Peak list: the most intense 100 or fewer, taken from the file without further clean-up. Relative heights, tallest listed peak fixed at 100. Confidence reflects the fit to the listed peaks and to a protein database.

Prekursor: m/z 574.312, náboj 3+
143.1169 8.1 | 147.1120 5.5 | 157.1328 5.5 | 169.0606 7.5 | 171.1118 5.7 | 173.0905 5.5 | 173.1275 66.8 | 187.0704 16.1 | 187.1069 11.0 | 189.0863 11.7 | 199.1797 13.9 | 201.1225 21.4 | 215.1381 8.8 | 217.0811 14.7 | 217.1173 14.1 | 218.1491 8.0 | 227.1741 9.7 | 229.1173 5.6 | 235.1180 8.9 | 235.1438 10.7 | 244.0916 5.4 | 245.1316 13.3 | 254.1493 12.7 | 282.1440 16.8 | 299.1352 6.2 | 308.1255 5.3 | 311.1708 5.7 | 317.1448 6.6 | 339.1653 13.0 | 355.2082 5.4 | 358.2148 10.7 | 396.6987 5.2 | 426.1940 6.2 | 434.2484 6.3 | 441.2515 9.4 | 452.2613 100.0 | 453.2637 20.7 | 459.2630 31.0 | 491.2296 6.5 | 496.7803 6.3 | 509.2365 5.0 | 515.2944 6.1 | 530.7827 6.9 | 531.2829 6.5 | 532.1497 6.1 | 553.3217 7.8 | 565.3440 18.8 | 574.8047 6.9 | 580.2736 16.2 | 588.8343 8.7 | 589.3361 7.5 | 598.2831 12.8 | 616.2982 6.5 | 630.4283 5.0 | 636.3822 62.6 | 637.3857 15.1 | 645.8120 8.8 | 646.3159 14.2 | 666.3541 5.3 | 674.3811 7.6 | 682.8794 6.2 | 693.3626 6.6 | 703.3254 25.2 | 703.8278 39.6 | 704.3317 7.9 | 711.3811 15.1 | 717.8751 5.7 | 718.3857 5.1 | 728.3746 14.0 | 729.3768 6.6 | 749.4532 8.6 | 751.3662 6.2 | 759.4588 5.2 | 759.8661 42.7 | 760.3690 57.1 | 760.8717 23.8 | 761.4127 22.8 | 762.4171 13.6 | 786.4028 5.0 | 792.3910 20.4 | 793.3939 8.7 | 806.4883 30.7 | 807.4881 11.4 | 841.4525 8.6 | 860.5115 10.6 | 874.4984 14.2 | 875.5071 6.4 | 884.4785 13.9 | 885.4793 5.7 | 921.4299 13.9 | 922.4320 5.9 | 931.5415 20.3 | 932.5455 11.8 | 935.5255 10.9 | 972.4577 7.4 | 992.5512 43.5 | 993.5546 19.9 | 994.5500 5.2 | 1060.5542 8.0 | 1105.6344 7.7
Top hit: EGLGSTAIGEGIAIPHAK
How sure: 99%
Alternatives: -
Formula: C75H125N21O25; Monoisotopic mass: 1719.9155 Da; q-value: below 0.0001; Order not fixed by the main ion series: E1-G2, S5-T6
Annotated peaks: 147.1120: y1+; 218.1491: y2+; 355.2082: y3+; 452.2613: y4+; 565.3440: y5+; 636.3822: y6+; 749.4532: y7+; 806.4883: y8+; 935.5255: y9+; 992.5512: y10+; 496.7803: y10++; 1105.6344: y11+; 553.3217: y11++; 588.8343: y12++; 682.8794: y14++; 711.3811: y15++; 187.0704: b2+; 616.2982: b7+; 786.4028: b9+; 972.4577: b11+; 201.1225: y2-NH3+; 434.2484: y4-H2O+; 459.2630: y9-H2O++; 169.0606: b2-H2O+; 282.1440: b3-H2O+; 339.1653: b4-H2O+; 426.1940: b5-H2O+; 598.2831: b7-H2O+; 244.0916: int(GEG); 317.1448: int(GSTA); 453.2637: y4+ isotope; 589.3361: y12++ isotope; 637.3857: y6+ isotope; 807.4881: y8+ isotope; 993.5546: y10+ isotope; 994.5500: y10+ 2nd isotope

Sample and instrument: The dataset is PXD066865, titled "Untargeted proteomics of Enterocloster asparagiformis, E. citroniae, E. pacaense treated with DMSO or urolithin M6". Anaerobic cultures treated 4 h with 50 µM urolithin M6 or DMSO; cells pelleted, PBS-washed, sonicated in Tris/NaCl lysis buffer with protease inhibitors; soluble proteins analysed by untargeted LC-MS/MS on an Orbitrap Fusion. Conditions of this sample: material: cell lysate; treatment: vehicle (DMSO); time: 4 h. Proteins were digested with trypsin. Run on Orbitrap Fusion.